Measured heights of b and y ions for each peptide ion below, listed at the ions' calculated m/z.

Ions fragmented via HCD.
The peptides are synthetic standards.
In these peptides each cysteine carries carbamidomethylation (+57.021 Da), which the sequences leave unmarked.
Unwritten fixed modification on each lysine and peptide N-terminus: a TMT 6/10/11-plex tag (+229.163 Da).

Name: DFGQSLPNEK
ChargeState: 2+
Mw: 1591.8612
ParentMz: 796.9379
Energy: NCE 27
m/e,RelativeIntensity,annotation
345.197,280,b(1)
376.276,290,y(1)
492.266,130,b(2)
505.318,70,y(2)
549.287,100,b(3)
619.361,40,y(3)
677.346,210,b(4)
716.414,999,y(4)
764.378,290,b(5)
829.498,150,y(5)
877.462,529,b(6)
916.530,140,y(6)
1044.589,40,y(7)
1088.557,30,b(8)
1101.610,90,y(8)
1217.600,60,b(9)
1248.679,40,y(9)

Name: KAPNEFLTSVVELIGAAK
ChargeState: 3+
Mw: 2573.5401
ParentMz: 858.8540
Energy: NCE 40
m/e,RelativeIntensity,annotation
294.218,20,b(1)++
329.736,70,b(2)++
376.276,380,y(1)
435.284,110,b(4)++
447.313,320,y(2)
499.805,879,b(5)++
518.350,230,y(3)
573.340,969,b(6)++
575.371,999,y(4)
587.428,200,b(1)
629.882,759,b(7)++
658.465,100,b(2)
658.903,80,y(11)++
680.405,470,b(8)++
688.456,440,y(5)
723.922,440,b(9)++
773.456,140,b(10)++
801.540,210,y(6)
822.990,120,b(11)++
869.561,50,b(4)
887.511,110,b(12)++
930.582,190,y(7)
998.604,130,b(5)
1029.651,140,y(8)
1128.719,30,y(9)
1145.672,130,b(6)
1215.751,30,y(10)
1258.756,80,b(7)
1316.799,30,y(11)
1359.804,30,b(8)
1446.836,30,b(9)
1545.904,20,b(10)

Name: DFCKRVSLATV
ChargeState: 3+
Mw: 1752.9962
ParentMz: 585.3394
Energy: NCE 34
m/e,RelativeIntensity,annotation
118.086,430,y(1)
219.134,999,y(2)
290.171,38,y(3)
345.197,923,b(1)
490.287,25,y(5)
492.266,177,b(2)
505.281,480,b(4)++
551.861,76,y(8)++
583.331,126,b(5)++
631.876,89,y(9)++
632.865,139,b(6)++
652.296,63,b(3)
676.381,190,b(7)++
705.410,860,y(10)++
732.924,316,b(8)++
745.457,63,y(7)
768.442,367,b(9)++
818.966,76,b(10)++

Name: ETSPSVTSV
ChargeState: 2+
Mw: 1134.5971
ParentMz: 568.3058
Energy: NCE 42
m/e,RelativeIntensity,annotation
118.086,150,y(1)
205.118,430,y(2)
306.166,30,y(3)
359.213,240,b(1)
460.260,280,b(2)
547.292,889,b(3)
644.345,30,b(4)
731.377,999,b(5)
830.446,160,b(6)
931.493,20,b(7)

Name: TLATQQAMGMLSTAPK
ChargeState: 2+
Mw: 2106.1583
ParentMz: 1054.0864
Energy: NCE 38
m/e,RelativeIntensity,annotation
331.218,270,b(1)
376.276,280,y(1)
444.302,270,b(2)
473.328,999,y(2)
515.339,300,b(3)
544.366,220,y(3)
616.387,170,b(4)
645.413,80,y(4)
732.445,120,y(5)
744.445,130,b(5)
845.529,60,y(6)
872.504,160,b(6)
943.541,150,b(7)
976.570,20,y(7)
1033.591,50,y(8)
1074.582,50,b(8)
1131.603,70,b(9)
1164.632,20,y(9)
1235.669,30,y(10)
1262.643,40,b(10)
1375.728,20,b(11)

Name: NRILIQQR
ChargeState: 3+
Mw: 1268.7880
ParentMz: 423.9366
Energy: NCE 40
m/e,RelativeIntensity,annotation
175.119,999,y(1)
250.661,490,b(2)++
303.178,180,y(2)
307.203,150,b(3)++
344.213,190,b(1)
363.745,490,b(4)++
420.287,180,b(5)++
431.236,440,y(3)
463.798,40,y(7)++
500.314,60,b(2)
544.320,579,y(4)
548.345,80,b(7)++
613.398,30,b(3)
657.404,470,y(5)
726.482,90,b(4)
770.488,200,y(6)
839.566,50,b(5)

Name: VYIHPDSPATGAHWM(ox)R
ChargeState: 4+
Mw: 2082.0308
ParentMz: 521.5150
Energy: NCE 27
m/e,RelativeIntensity,annotation
175.119,110,y(1)
322.154,50,y(2)
323.150,220,y(4)++
329.239,40,b(1)
358.668,30,y(5)++
371.726,559,b(4)++
387.179,70,y(6)++
437.703,50,y(7)++
447.872,999,y(12)+++
477.766,190,b(6)++
492.302,170,b(2)
493.558,70,y(13)+++
508.234,230,y(3)
525.942,120,b(13)+++
565.264,270,y(10)++
569.808,40,b(8)++
605.386,879,b(3)
622.777,140,y(11)++
636.980,50,b(15)+++
645.293,130,y(4)
671.304,709,y(12)++
684.361,180,b(11)++
719.880,210,b(12)++
742.445,460,b(4)
773.351,50,y(6)

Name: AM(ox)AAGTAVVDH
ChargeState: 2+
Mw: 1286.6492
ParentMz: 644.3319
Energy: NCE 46
m/e,RelativeIntensity,annotation
156.077,999,y(1)
271.104,370,y(2)
301.207,180,b(1)
370.172,70,y(3)
448.243,70,b(2)
469.241,10,y(4)
519.280,110,b(3)
590.317,50,b(4)
647.338,50,b(5)
748.386,80,b(6)
819.423,60,b(7)

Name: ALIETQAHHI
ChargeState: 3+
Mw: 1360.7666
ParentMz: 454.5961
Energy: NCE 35
m/e,RelativeIntensity,annotation
132.102,20,y(1)
269.161,340,y(2)
301.207,270,b(1)
353.685,20,y(6)++
406.220,120,y(3)
414.291,999,b(2)
477.257,110,y(4)
527.375,569,b(3)
605.315,40,y(5)
656.418,300,b(4)
706.363,100,y(6)
757.466,30,b(5)
835.406,30,y(7)
885.524,10,b(6)
956.561,10,b(7)

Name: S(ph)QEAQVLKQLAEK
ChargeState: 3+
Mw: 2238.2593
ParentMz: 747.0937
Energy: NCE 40
m/e,RelativeIntensity,annotation
376.276,999,y(1)
397.169,240,b(1)
505.318,430,y(2)
576.355,689,y(3)
587.882,290,y(6)++
644.424,260,y(7)++
654.270,120,b(3)
689.440,430,y(4)
693.958,240,y(8)++
711.892,70,b(8)++
725.307,100,b(4)
757.987,120,y(9)++
775.921,50,b(9)++
793.506,240,y(10)++
817.498,400,y(5)
832.463,40,b(10)++
853.365,90,b(5)
858.027,90,y(11)++
922.056,90,y(12)++
952.434,40,b(6)
1174.756,120,y(6)
1287.840,70,y(7)

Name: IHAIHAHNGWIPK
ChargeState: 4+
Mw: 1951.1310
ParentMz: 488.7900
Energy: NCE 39
m/e,RelativeIntensity,annotation
237.168,250,y(2)++
240.660,70,b(2)++
276.179,50,b(3)++
332.721,10,b(4)++
337.201,10,b(7)+++
343.254,80,b(1)
375.216,60,b(8)+++
376.276,350,y(1)
394.223,90,b(9)+++
401.250,110,b(5)++
436.769,80,b(6)++
456.249,30,b(10)+++
473.328,999,y(2)
480.313,110,b(2)
505.298,100,b(7)++
551.350,170,b(3)
562.320,120,b(8)++
586.413,20,y(3)
590.831,330,b(9)++
664.434,130,b(4)
683.870,20,b(10)++
801.493,70,b(5)
872.530,60,b(6)

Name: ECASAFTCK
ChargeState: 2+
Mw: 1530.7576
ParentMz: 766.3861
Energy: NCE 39
m/e,RelativeIntensity,annotation
359.213,579,b(1)
376.276,999,y(1)
519.243,300,b(2)
536.306,270,y(2)
590.281,200,b(3)
637.354,270,y(3)
677.313,360,b(4)
748.350,330,b(5)
784.422,210,y(4)
855.460,120,y(5)
895.418,230,b(6)
942.492,190,y(6)
996.466,100,b(7)
1013.529,90,y(7)
1173.559,80,y(8)

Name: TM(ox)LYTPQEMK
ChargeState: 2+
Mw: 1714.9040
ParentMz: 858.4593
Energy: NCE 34
m/e,RelativeIntensity,annotation
331.218,250,b(1)
376.276,386,y(1)
431.239,23,y(5)++
478.253,125,b(2)
507.316,295,y(2)
591.337,136,b(3)
636.359,114,y(3)
754.401,148,b(4)
764.417,57,y(4)
855.448,204,b(5)
861.470,999,y(5)
962.518,272,y(6)
1125.581,182,y(7)
1209.602,34,b(8)
1238.665,68,y(8)

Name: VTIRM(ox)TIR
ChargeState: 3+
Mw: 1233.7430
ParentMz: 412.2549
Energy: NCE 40
m/e,RelativeIntensity,annotation
175.119,999,y(1)
195.129,30,y(3)++
288.203,849,y(2)
329.239,669,b(1)
350.239,250,b(4)++
389.251,280,y(3)
423.757,10,b(5)++
430.286,939,b(2)
543.370,230,b(3)